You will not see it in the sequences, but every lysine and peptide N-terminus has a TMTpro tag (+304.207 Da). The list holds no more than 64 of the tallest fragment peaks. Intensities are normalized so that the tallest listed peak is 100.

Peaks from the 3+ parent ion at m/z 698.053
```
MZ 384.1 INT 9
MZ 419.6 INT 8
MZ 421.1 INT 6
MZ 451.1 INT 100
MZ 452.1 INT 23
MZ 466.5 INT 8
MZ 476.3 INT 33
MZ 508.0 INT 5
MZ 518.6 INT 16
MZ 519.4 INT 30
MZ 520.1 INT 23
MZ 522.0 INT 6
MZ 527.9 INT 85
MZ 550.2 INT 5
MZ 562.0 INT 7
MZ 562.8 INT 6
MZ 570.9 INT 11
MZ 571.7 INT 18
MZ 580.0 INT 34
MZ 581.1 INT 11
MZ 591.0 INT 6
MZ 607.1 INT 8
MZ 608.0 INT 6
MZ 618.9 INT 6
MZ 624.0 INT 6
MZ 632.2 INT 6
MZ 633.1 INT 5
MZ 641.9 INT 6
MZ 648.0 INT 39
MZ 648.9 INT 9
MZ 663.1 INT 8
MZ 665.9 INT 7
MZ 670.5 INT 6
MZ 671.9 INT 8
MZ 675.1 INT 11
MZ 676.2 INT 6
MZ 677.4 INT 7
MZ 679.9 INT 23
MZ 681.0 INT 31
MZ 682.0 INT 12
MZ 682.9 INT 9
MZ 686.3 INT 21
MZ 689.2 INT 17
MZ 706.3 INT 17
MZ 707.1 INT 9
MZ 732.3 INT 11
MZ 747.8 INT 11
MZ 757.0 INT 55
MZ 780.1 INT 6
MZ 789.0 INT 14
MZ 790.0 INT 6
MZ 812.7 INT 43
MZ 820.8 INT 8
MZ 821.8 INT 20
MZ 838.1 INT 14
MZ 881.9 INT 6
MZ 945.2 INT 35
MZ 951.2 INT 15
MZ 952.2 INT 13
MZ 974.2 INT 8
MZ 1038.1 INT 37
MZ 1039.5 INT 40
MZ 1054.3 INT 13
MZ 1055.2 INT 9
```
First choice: GAELYLSPEFTEK (secure, 99%)
Explained intensity: 53%
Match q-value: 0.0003
Precursor neutral mass: 2091.137 Da
Peak labels: 451.1 [y1] | 527.9 [y6++] | 757.0 [b11++] | 1038.1 [b7] | 580.0 [y2] | 476.3 [b6++] | 681.0 [y3] | 519.4 [b7++] | 452.1 [y1 13C] | 706.3 [b10++] | 518.6 [y6-H2O++] | 951.2 [b6] | 838.1 [b5] | 1054.3 [y6] | 682.0 [y3 13C] | 675.1 [b4] | 581.1 [y2 13C] | 570.9 [y7++] | 747.8 [b11-H2O++] | 1055.2 [y6 13C] | 663.1 [y3-H2O] | 676.2 [b4 13C]

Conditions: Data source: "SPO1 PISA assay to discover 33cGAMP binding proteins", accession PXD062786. Species: Bacillus phage SPO1. Experimental condition: material: phage-infected cell lysate; extract: soluble protein after heat treatment (PISA); multiplexed conditions: buffer control, 3′3′-cGAMP 200 µM, 3′3′-cGG 200 µM; heat gradient 48–58 °C. Cleaved with trypsin. Acquisition: CID on Orbitrap Eclipse. Fragment masses are of low resolution, good to about 0.5 m/z.